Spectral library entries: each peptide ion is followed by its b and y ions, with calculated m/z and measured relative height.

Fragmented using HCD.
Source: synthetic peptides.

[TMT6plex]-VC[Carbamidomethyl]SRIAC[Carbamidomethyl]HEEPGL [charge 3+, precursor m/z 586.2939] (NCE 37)
  (736.353 100) b10^2
  (286.176 99) y3
  (671.831 89) b9^2
  (607.310 72) b8^2
  (538.781 39) b7^2
  (189.123 15) y2
  (458.765 7) b6^2
  (132.102 6) y1
  (329.239 6) b1
  (813.390 6) b12^2
  (366.705 4) b4^2
  (1076.554 4) b7
  (916.524 2) b6
  (489.269 1) b2
  (576.301 1) b3

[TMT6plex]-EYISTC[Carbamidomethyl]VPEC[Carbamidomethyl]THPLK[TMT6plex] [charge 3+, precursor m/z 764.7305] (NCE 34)
  (586.413 100) y3
  (376.276 69) y1
  (522.276 34) b2
  (635.360 31) b3
  (983.471 30) b6
  (489.360 19) y2
  (722.392 19) b4
  (359.213 18) b1
  (1082.539 17) b7
  (823.440 15) b5
  (1210.645 9) y8
  (605.826 4) y8^2
  (293.710 3) y3^2
  (362.239 3) y4^2
  (1308.634 3) b9
  (492.779 2) y6^2

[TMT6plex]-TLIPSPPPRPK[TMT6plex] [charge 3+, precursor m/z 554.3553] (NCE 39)
  (552.840 100) y8^2
  (557.386 97) b3
  (444.302 69) b2
  (1104.673 62) y8
  (460.798 53) y6^2
  (473.328 46) y2
  (741.471 44) b5
  (331.218 34) b1
  (609.382 20) y9^2
  (920.588 15) y6
  (376.276 10) y1
  (823.535 10) y5
  (665.924 9) y10^2
  (594.869 8) b9^2
  (412.271 7) y5^2
  (726.482 7) y4
  (1007.620 6) y7
  (504.314 5) y7^2
  (363.745 4) y4^2
  (643.395 3) b10^2
  (654.439 3) b4

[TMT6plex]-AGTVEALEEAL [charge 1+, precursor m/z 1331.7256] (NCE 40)
  (687.387 100) b5
  (459.276 78) b3
  (758.425 44) b6
  (358.229 37) b2
  (558.345 36) b4
  (301.207 30) b1
  (871.509 11) b7
  (1000.551 6) b8

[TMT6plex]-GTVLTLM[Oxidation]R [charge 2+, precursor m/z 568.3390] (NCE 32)
  (175.119 100) y1
  (701.440 100) b5
  (814.524 86) b6
  (600.392 65) b4
  (487.308 41) b3
  (961.559 21) b7
  (388.239 19) b2
  (287.192 14) b1
  (649.370 7) y5
  (748.439 6) y6
  (849.486 6) y7
  (322.154 3) y2
  (435.238 2) y3

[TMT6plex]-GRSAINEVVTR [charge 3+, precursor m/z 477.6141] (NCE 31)
  (479.269 100) b7^2
  (528.804 100) b8^2
  (578.338 100) b9^2
  (175.119 71) y1
  (474.303 71) y4
  (628.862 57) b10^2
  (375.235 43) y3
  (717.389 43) y6
  (603.346 29) y5
  (222.150 14) b2^2
  (414.748 14) b6^2

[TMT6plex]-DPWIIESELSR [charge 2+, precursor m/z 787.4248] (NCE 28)
  (345.197 100) b1
  (1229.652 55) y10
  (741.413 15) b4
  (591.310 14) y5
  (175.119 10) y1
  (983.540 10) b6
  (375.235 9) y3
  (833.436 9) y7
  (854.497 8) b5
  (720.352 7) y6
  (1199.615 7) b8
  (628.329 6) b3
  (946.520 6) y8
  (615.330 4) y10^2
  (1399.731 3) b10
  (262.151 2) y2
  (1312.699 2) b9
  (442.250 1) b2

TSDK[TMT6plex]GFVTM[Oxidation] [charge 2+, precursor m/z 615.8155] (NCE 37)
  (267.101 100) y2
  (865.462 92) b6
  (166.053 78) y1
  (718.393 43) b5
  (964.530 28) b7
  (661.372 18) b4
  (366.169 4) y3
  (1065.578 4) b8
  (189.087 3) b2
  (433.234 3) b6^2
  (331.190 2) b4^2
  (482.769 1) b7^2

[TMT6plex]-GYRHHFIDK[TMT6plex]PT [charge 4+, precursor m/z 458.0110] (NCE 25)
  (538.309 100) b9^3
  (217.118 24) y2
  (628.330 13) b8^2
  (440.741 10) b5^2
  (419.223 9) b8^3
  (514.275 8) b6^2
  (343.186 4) b6^3
  (689.403 4) y4
  (372.211 2) b4^2
  (380.880 2) b7^3
  (574.376 2) y3
  (690.391 1) y9^2

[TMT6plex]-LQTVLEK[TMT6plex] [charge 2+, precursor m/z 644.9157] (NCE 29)
  (343.254 100) b1
  (618.402 76) y3
  (946.577 68) y6
  (376.276 61) y1
  (671.429 55) b4
  (471.313 50) b2
  (818.518 43) y5
  (913.556 39) b6
  (784.513 34) b5
  (505.318 33) y2
  (572.361 32) b3
  (717.471 28) y4

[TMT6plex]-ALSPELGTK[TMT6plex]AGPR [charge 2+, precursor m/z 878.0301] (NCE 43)
  (301.207 100) b1
  (414.291 48) b2
  (501.323 25) b3
  (175.119 18) y1
  (329.193 8) y3
  (400.230 8) y4
  (1254.737 8) y10
  (727.419 7) b5
  (1028.641 6) y8
  (272.172 4) y2
  (757.488 4) y5
  (915.557 4) y7
  (1341.769 4) y11
  (897.524 3) b7
  (514.824 2) y8^2
  (627.872 2) y10^2
  (678.419 2) b9^2
  (840.503 2) b6
  (858.536 2) y6
  (1454.853 2) y12
  (998.572 1) b8
  (1157.684 1) y9

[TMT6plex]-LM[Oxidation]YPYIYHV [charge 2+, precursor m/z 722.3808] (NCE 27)
  (255.145 100) y2
  (1189.616 71) b7
  (663.841 67) b8^2
  (1026.553 53) b6
  (418.208 39) y3
  (913.469 22) b5
  (653.353 14) b3
  (531.293 5) y4
  (343.254 4) b1
  (490.290 4) b2
  (791.409 3) y6

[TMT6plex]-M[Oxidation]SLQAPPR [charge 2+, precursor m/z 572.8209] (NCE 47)
  (369.224 100) y3
  (175.119 89) y1
  (681.404 89) y6
  (768.436 66) y7
  (776.417 42) b5
  (440.262 34) y4
  (272.172 24) y2
  (705.380 21) b4
  (464.238 18) b2
  (568.320 16) y5
  (577.322 16) b3
  (377.206 11) b1

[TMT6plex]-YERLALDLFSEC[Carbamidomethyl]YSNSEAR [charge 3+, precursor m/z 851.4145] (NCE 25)
  (545.808 100) b7^2
  (1154.044 31) b17^2
  (246.156 29) y2
  (1462.627 27) y12
  (675.885 24) b9^2
  (783.922 20) b11^2
  (1202.474 15) y10
  (986.400 14) y8
  (602.350 11) b8^2
  (663.306 11) y6
  (863.937 11) b12^2
  (175.119 9) y1
  (719.401 9) b10^2
  (826.369 9) y7
  (945.469 9) b13^2
  (988.985 5) b14^2
  (1115.442 5) y9
  (1189.562 5) b18^2
  (1349.543 5) y11
  (1089.522 4) b16^2
  (339.692 3) b3^2
  (488.295 3) b6^2
  (493.703 3) y8^2
  (576.274 3) y5
  (396.234 2) b4^2
  (462.231 2) y4
  (522.276 2) b2